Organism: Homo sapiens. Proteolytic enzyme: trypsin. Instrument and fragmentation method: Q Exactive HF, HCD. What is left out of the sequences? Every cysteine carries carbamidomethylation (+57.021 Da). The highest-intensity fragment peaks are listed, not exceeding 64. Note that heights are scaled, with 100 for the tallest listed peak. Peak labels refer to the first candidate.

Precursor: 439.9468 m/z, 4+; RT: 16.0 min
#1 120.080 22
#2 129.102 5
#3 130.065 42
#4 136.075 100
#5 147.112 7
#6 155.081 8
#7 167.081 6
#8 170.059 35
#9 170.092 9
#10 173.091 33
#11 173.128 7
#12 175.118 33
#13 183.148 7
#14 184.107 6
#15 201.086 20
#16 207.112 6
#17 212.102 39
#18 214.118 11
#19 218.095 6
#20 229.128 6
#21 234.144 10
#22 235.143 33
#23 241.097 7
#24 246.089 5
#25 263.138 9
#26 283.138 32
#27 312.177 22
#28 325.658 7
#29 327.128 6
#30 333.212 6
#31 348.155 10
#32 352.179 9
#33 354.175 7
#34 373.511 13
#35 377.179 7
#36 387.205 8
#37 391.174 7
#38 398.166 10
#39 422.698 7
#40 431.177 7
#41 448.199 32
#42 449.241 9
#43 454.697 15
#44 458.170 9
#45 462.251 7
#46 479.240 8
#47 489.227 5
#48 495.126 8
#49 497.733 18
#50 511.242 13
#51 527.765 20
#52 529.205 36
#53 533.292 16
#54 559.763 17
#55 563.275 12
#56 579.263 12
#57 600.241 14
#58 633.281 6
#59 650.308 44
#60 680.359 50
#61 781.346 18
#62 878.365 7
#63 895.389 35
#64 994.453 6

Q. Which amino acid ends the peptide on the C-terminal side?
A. That is arginine (R).

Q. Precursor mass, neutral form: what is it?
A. From (m/z − 1.00728) × 4 we get 1755.758 Da.

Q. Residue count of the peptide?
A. 15 residues in total.

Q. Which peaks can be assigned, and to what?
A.
mz,ion
175.12,y1 +R
312.18,y2 +H
449.24,y3 +H
563.28,y4 +N
650.31,y5 +S
325.66,y5^2+
781.35,y6 +M
391.17,y6^2+
895.39,y7 +N
448.20,y7^2+
994.45,y8 +V
497.73,y8^2+
579.26,y9^2+ +Y
458.17,b4
529.21,b5 +A
600.24,b6 +A
633.28,y5-17
878.37,y7-17
184.11,internal-PN-28
212.10,internal-PN
214.12,internal-VN
218.10,internal-NM-28
235.14,internal-YV-28
246.09,internal-NM
263.14,internal-YV
283.14,internal-PNA
327.13,internal-DPN
354.18,internal-PNAA
377.18,internal-YVN
398.17,internal-DPNA
136.08,imm(Y)

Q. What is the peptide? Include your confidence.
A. MDPNAAYVNMSNHHR
Confidence: 0.99
Lower-ranked matches: none

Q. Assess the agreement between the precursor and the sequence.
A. Theoretical m/z 439.9465; mass error +0.6 ppm.

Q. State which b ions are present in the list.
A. b4, b5 and b6.

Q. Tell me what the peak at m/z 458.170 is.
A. At m/z 458.170: b4, corresponding to the first 4 residues (MDPN), charge 1+.

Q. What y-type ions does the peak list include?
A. y1, y2, y3, y4, y5, y6, y7, y8 and y9.